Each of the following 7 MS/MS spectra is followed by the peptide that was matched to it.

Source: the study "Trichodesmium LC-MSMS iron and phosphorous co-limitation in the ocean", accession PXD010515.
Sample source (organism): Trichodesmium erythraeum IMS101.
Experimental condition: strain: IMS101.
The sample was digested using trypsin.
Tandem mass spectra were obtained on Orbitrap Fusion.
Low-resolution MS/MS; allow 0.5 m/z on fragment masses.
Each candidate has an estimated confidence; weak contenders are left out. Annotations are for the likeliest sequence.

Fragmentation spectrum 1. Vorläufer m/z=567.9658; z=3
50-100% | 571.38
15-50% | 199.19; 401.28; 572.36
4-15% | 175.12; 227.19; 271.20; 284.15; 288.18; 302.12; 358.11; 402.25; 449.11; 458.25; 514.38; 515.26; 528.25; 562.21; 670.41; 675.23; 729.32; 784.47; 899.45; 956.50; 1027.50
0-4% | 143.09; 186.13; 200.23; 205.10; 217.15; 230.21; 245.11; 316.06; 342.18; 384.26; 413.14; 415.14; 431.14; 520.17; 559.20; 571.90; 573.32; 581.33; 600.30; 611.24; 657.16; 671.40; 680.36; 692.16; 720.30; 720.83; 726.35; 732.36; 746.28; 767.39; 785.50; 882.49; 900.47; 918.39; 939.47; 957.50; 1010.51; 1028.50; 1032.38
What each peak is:
y1+ +R 175.12
y2+ +L 288.18
y3+ +L 401.28
y4+ +L 514.38
y5+ +G 571.38
y6+ +V 670.41
y7+ +N 784.47
y8+ +D 899.45
y9+ +G 956.50
y10+ +A 1027.50
b2+ +IL 227.19
b3+ +D 342.18
b5+ +EG 528.25
b6+ +M[+15.9949] 675.23
b7+ +A 746.28
b9+ +GD 918.39
b10+ +N 1032.38
y2-NH3+ 271.20
y3-NH3+ 384.26
a2+ 199.19
y6+ isotope 671.40
y7+ isotope 785.50
y8+ isotope 900.47
y9+ isotope 957.50
y10+ isotope 1028.50
ID: ILDEGM[+15.9949]AGDNVGLLLR
Probability: 99%
Next best: none

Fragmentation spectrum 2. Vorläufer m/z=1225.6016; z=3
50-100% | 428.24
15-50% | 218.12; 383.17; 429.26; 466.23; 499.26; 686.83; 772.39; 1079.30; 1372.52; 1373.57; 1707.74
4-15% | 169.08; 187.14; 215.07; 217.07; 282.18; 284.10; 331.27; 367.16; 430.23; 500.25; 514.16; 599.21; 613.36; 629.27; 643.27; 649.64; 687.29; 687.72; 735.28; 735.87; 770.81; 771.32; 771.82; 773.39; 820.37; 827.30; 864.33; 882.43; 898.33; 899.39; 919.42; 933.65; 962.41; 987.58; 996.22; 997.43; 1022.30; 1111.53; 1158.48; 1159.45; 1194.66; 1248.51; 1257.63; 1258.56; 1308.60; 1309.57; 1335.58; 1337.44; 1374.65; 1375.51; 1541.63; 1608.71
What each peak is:
y2+ +AK 218.12
y3+ +I 331.27
y4+ +P 428.24
y5+ +A 499.26
y7+ +C[+57.0215]L 772.39
y9+ +TN 987.58
y11+ +C[+57.0215]T 1248.51
y12+ +S 1335.58
b2+ +TL 215.07
b8+ 882.43
b9+ +D 997.43
b11+ +LF 1257.63
b11++ 629.27
b12+ +D 1372.52
b12++ 686.83
b13++ +P 735.28
b14++ +A 771.32
b15++ +V 820.37
b5-H2O+ 514.16
b6-H2O+ 613.36
b8-H2O+ 864.33
b17-H2O++ 919.42
a2+ 187.14
y4+ isotope 429.26
y7+ isotope 773.39
b11+ isotope 1258.56
b12+ isotope 1373.57
ID: TLLM[+15.9949]GVNHDLFDPAVDTIVSNASC[+57.0215]TTNC[+57.0215]LAPIAK
Probability: 90%
Next best: none

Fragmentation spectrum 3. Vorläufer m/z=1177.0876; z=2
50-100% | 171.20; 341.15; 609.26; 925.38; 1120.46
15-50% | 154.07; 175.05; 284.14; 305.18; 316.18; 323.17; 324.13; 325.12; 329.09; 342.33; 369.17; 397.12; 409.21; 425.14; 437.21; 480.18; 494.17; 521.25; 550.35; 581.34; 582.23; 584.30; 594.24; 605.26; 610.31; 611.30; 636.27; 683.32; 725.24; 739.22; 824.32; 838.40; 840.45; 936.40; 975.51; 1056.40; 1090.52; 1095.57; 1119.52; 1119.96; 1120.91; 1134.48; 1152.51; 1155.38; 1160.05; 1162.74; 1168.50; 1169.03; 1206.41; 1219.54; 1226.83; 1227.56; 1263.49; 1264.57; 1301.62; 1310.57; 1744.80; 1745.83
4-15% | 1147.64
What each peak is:
y1+ +R 175.05
y4+ +FTG 480.18
y5+ +E 609.26
y8+ +IVD 936.40
y10+ +VV 1134.48
y11+ +E 1263.49
y19++ 1119.96
b3+ +DVN 329.09
b5+ +YI 605.26
b8+ +VRD 975.51
b9+ +D 1090.52
b10+ +E 1219.54
b15+ 1744.80
y3-NH3+ 316.18
b11-NH3+ 1301.62
p-H2O++ 1168.50
p-NH3++ 1169.03
y5+ isotope 610.31
ID: DVNYIVRDDEVVIVDEFTGR
Probability: 99%
Next best: none

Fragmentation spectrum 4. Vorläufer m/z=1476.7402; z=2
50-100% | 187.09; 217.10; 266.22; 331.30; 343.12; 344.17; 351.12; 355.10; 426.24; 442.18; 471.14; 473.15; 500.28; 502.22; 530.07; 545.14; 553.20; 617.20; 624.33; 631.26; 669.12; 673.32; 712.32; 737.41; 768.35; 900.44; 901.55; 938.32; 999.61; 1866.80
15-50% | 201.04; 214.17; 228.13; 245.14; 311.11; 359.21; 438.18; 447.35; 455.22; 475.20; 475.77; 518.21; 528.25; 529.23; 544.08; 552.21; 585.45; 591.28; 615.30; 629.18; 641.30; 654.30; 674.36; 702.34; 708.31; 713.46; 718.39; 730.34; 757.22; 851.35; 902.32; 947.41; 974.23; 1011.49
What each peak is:
y3+ +IAK 331.30
y6+ +DQV 673.32
y9+ +GGI 900.44
y10+ +V 999.61
b2+ +MI 245.14
b5+ +LSG 502.22
b6+ +E 631.26
a2+ 217.10
y6+ isotope 674.36
ID: MILSGELDDLPEQAFYMVGGIDQVIAK
Probability: 90%
Next best: none

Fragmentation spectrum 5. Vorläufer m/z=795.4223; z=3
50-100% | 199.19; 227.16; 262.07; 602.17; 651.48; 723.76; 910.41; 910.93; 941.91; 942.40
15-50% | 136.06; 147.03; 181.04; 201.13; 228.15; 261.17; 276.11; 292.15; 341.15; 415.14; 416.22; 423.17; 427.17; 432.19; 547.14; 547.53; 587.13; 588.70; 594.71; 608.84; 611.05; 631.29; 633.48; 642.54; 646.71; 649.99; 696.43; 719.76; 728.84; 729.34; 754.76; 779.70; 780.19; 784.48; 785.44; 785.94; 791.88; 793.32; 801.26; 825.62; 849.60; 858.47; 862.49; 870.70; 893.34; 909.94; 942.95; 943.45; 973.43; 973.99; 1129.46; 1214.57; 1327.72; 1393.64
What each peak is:
y1+ +K 147.03
y4+ +GVL 416.22
y9+ 973.43
y11++ +SK 594.71
y15++ 728.84
y16++ +E 793.32
y18++ +AE 893.34
y19++ +P 941.91
b2+ +II 227.16
b13++ 642.54
b15++ +KP 754.76
y16-H2O++ 784.48
b8-H2O+ 910.41
b13-H2O++ 633.48
b14-H2O+ 1393.64
a2+ 199.19
ID: IIFQPAEEGPGGSKPM[+15.9949]IEAGVLK
Probability: 99%
Next best: none

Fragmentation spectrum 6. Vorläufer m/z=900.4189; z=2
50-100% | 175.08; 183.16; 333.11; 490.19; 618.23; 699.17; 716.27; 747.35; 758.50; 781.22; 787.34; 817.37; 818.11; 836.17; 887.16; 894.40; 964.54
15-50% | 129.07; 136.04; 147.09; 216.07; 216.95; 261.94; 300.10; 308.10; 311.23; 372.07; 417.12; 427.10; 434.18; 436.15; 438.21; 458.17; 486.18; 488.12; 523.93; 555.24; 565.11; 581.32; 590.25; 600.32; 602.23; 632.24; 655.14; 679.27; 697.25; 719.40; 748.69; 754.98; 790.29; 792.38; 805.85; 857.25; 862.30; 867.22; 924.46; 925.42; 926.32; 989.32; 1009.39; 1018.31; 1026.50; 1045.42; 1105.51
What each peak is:
y1+ +K 147.09
y4+ +DNN 490.19
y5+ +Q 618.23
y6+ +Y 781.22
y7+ +I 894.40
y8+ +D 1009.39
b2+ +FC[+57.0215] 308.10
b3+ +Q 436.15
b4+ +E 565.11
y1-H2O+ 129.07
imm. Y 136.04
ID: FC[+57.0215]QELLDIYQDNNK
Probability: 99%
Next best: none

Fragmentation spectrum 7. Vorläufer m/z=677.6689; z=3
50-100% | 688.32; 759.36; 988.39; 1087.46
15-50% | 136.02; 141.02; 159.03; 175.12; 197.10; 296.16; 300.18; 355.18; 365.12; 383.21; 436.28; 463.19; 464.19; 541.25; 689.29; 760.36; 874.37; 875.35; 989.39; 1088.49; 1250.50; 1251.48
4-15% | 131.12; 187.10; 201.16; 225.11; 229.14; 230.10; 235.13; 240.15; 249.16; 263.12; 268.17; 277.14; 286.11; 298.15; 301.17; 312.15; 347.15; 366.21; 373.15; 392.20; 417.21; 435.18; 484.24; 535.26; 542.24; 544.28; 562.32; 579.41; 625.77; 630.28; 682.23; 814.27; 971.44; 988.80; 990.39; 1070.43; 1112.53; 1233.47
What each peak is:
y1+ +R 175.12
y2+ +H 312.15
y4+ +TA 484.24
y5+ +G 541.25
y6+ +F 688.32
y7+ +A 759.36
y8+ +D 874.37
y9+ +N 988.39
y10+ +V 1087.46
y10++ 544.28
y11+ +Y 1250.50
y11++ 625.77
y12++ +L 682.23
b2+ +[-17.0265]-QL 225.11
b3+ +A 296.16
b6++ +SVA 277.14
y9-NH3+ 971.44
y10-NH3+ 1070.43
y11-NH3+ 1233.47
a2+ 197.10
a3+ 268.17
a4+ 355.18
b4-H2O+ or y3-H2O+ 365.12
y3+ or b4+ 383.21
imm. Y 136.02
y5+ isotope 542.24
y6+ isotope 689.29
y7+ isotope 760.36
y8+ isotope 875.35
y10+ isotope 1088.49
y11+ isotope 1251.48
ID: [-17.0265]-QLASVADLYVNDAFGTAHR
Probability: 99%
Next best: none